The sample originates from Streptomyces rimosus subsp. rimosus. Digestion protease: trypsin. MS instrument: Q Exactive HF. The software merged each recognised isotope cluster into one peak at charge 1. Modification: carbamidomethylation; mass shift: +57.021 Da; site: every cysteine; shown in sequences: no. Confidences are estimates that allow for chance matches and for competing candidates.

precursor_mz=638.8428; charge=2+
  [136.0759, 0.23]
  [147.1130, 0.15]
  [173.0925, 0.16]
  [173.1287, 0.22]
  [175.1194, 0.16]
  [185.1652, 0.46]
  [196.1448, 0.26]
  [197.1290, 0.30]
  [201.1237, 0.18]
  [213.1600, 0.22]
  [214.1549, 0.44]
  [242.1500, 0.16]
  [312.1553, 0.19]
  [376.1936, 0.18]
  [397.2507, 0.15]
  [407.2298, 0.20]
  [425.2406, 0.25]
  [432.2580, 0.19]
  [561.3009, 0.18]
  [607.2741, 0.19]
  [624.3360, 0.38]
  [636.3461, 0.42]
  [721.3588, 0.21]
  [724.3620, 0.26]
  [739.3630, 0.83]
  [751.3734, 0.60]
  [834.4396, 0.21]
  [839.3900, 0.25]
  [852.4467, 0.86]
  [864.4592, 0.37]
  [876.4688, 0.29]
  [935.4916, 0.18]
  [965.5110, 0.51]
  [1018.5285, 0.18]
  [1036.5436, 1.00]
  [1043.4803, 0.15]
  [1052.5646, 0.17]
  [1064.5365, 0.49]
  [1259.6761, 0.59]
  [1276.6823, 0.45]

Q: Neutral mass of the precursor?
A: Multiplying (m/z − 1.00728) by 2 gives a neutral mass of 1275.671 Da.

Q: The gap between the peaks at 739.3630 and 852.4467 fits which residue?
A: Peak-to-peak difference 113.0837; matches leucine or isoleucine (L/I), residue mass 113.0841.

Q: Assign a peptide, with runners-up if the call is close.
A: [-17.0265]-QLSLLDSDFKK, probability 0.99

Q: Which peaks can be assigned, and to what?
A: y1 at 147.1130, a2 at 197.1290, b3 at 312.1553, b4-H2O at 407.2298, b4 at 425.2406, y5 at 624.3360, y6-H2O at 721.3588, y6 at 739.3630, y7-H2O at 834.4396, y7 at 852.4467, y9 at 1052.5646, parent at 1276.6823

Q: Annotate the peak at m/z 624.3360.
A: The signal at m/z 624.3360 is annotated y5: the last 5 residues (SDFKK), charge 1+.

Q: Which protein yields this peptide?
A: Heparin-binding hemagglutinin (SRIMR7_16765, A0ABY3Z1H7), residues 78 to 88.